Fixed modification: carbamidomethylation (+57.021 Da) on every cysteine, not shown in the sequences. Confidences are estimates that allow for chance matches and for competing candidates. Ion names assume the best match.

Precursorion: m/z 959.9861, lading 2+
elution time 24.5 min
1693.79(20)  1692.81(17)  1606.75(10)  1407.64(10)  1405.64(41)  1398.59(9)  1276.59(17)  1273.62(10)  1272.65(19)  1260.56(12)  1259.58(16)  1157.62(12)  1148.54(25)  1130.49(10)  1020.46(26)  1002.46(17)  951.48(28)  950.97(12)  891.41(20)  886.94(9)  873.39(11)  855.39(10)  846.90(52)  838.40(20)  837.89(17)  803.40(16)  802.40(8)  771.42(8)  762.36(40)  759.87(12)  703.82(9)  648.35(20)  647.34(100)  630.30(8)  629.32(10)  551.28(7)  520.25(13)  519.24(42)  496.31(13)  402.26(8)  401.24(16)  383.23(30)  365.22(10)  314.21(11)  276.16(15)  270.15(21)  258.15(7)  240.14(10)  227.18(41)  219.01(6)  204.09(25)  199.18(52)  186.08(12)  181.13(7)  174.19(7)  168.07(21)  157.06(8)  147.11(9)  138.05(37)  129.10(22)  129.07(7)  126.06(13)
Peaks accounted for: {"647.34": "y6", "199.18": "a2", "846.90": "y15++", "519.24": "y5", "1405.64": "y12", "227.18": "b2", "762.36": "y7", "383.23": "b4-H2O", "951.48": "p-NH3++", "1020.46": "y9", "1148.54": "y10", "129.10": "y1-H2O", "891.41": "y8", "838.40": "y15-NH3++", "1272.65": "b11", "1692.81": "y15", "1276.59": "y11", "837.89": "y15-H2O++", "401.24": "b4", "1259.58": "y11-NH3", "803.40": "y14++", "276.16": "y2", "496.31": "b5-H2O", "950.97": "p-H2O++", "1157.62": "b10", "759.87": "y13++", "314.21": "b3", "873.39": "y8-H2O", "629.32": "y6-H2O", "886.94": "b16++", "147.11": "y1", "630.30": "y6-NH3", "771.42": "b7", "258.15": "y2-H2O"}
Plausible peptides:
#1 IISSIEQKEEN[+0.9840]KGGEEK	confident
Formula: C80H135N21O33
Bond coverage: 13 of 16
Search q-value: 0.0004
From protein: 14-3-3 protein epsilon (YWHAE, A0A5F9DHA9)
Residues: 243-259
Neutral mass: 1917.958 Da
Residues the ladder does not order: G13-E15

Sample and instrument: The origin of the sample is Oryctolagus cuniculus. The sample: material: brain-derived extracellular vesicles. The digestion used trypsin. MS instrument: Orbitrap Exploris 240.